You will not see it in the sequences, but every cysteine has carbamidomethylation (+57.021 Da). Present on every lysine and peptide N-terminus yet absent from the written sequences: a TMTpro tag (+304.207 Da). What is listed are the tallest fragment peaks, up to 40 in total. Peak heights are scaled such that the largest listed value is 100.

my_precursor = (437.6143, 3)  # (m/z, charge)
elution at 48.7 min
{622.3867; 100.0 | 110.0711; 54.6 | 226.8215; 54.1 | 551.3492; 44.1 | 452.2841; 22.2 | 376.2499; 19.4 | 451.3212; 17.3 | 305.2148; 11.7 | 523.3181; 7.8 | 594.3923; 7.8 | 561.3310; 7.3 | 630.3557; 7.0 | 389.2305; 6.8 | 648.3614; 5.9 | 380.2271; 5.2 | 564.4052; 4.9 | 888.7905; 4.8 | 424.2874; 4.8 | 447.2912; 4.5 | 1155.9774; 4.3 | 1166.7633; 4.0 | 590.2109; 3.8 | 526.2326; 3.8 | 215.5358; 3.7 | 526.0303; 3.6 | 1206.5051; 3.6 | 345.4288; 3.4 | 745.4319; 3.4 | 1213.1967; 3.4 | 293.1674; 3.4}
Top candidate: AANSVIK
Posterior probability: 0.99
Next best: n/a
Mods: only the fixed ones | Elemental formula: C46[13C]14H105N11[15N]4O16 | Calculated mass: 1309.8215 Da | Mass error: -0.3 ppm | Protein's organism: Bdellovibrio bacteriovorus | Order not fixed by the main ion series: none
Identified fragments:
{622.3867; 100.0 (unassigned) | 110.0711; 54.6 (unassigned) | 226.8215; 54.1 (unassigned) | 551.3492; 44.1 (unassigned) | 452.2841; 22.2 (unassigned) | 376.2499; 19.4 (b1) | 451.3212; 17.3 (y1) | 305.2148; 11.7 (intact tag) | 523.3181; 7.8 (unassigned) | 594.3923; 7.8 (unassigned) | 561.3310; 7.3 (b3) | 630.3557; 7.0 (b4-H2O) | 389.2305; 6.8 (unassigned) | 648.3614; 5.9 (b4) | 380.2271; 5.2 (unassigned) | 564.4052; 4.9 (y2) | 888.7905; 4.8 (unassigned) | 424.2874; 4.8 (unassigned) | 447.2912; 4.5 (b2) | 1155.9774; 4.3 (unassigned) | 1166.7633; 4.0 (unassigned) | 590.2109; 3.8 (unassigned) | 526.2326; 3.8 (unassigned) | 215.5358; 3.7 (unassigned) | 526.0303; 3.6 (unassigned) | 1206.5051; 3.6 (unassigned) | 345.4288; 3.4 (unassigned) | 745.4319; 3.4 (unassigned) | 1213.1967; 3.4 (unassigned) | 293.1674; 3.4 (unassigned)}

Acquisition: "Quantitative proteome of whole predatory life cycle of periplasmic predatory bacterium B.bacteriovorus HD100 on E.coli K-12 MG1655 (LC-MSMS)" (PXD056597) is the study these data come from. Sample: Bdellovibrio bacteriovorus HD100. Conditions of this sample: strain: HD100 and K-12 MG1655; material: cell pellet; genotype: wild type; medium: Ca/HEPES buffer. Cleavage enzyme: trypsin. Acquisition was done on Orbitrap Fusion Lumos.